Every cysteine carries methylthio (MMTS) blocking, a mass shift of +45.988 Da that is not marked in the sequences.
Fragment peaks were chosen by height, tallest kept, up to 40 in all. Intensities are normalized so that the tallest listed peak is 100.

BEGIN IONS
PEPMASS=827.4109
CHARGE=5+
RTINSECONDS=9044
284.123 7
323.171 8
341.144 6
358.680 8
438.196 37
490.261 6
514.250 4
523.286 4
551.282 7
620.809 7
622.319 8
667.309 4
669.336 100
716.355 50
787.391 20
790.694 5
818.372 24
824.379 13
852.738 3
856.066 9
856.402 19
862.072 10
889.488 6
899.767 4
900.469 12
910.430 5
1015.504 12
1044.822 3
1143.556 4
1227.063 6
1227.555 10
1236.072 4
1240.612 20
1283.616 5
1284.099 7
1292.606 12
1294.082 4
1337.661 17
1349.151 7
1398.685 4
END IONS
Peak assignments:
* 323.171 = int PPQ
* 341.144 = int PQD
* 358.680 = y6++
* 438.196 = int PPQD
* 490.261 = y4
* 514.250 = b5
* 551.282 = int PPQDL
* 620.809 = y11++
* 622.319 = int PPQDLA
* 667.309 = b12++
* 669.336 = y12++
* 716.355 = y6
* 787.391 = y7
* 790.694 = b23+++
* 824.379 = b24+++
* 862.072 = b25+++
* 899.767 = b26+++
* 900.469 = y8
* 1015.504 = y9
* 1143.556 = y10
* 1227.063 = b24-H2O++
* 1227.555 = b24-NH3++
* 1236.072 = b24++
* 1240.612 = y11
* 1284.099 = b25-NH3++
* 1292.606 = b25++
* 1337.661 = y12
* 1349.151 = b26++
* 1398.685 = b27++
Rank 1: N[+0.9840]GELVMHVVSEHVENAGVHSGDATLIVPPQDLAPETVDR
Certainty: likely, 80%
Precursor neutral mass: 4132.018 Da

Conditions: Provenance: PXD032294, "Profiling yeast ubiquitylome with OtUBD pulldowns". The analysed material came from Saccharomyces cerevisiae. The sample: material: whole cell lysate, affinity pulldown eluate; medium: YPD; time: mid-exponential phase. Proteins were cut into peptides with trypsin. Tandem mass spectra were obtained on Q Exactive.